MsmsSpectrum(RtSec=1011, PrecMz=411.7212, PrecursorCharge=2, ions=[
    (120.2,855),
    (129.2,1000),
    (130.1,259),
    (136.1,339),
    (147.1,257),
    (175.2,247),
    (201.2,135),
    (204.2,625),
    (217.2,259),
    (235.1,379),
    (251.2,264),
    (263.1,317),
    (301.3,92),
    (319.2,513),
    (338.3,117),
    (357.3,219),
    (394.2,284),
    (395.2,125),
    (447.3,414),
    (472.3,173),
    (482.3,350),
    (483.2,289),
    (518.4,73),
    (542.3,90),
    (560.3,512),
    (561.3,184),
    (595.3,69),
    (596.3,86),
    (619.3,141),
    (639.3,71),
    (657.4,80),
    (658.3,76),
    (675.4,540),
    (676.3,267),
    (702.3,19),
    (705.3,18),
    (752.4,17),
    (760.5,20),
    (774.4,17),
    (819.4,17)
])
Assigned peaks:
m/z 129.2: y1-H2O
m/z 136.1: immonium Y
m/z 147.1: y1
m/z 204.2: y2
m/z 319.2: y3
m/z 482.3: y4
m/z 595.3: y5
m/z 619.3: b5
Candidate sequences: {"QVLYDGK": "confident"}
Modified residues: none
Mass error: -0.6 ppm
Intensity explained: 34%
From protein: Neurobeachin (NBEA, Q8NFP9)
Position in protein: 432-438
Taxon: Homo sapiens
Measured neutral mass: 821.428 Da

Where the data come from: The sample was obtained from Homo sapiens. GFP-Trap pull-down from transfected HEK cell lysates, on-bead trypsin/LysC digestion, C18 StageTip desalting; nanoLC C18 50 cm, 100 min gradient, Orbitrap Fusion with HCD and ion-trap MS/MS; Sequest HT/Proteome Discoverer search results (.msf). The proteins had been digested by trypsin. Acquisition: HCD on Orbitrap Fusion. The fragment scans are low resolution (about ±0.5 m/z).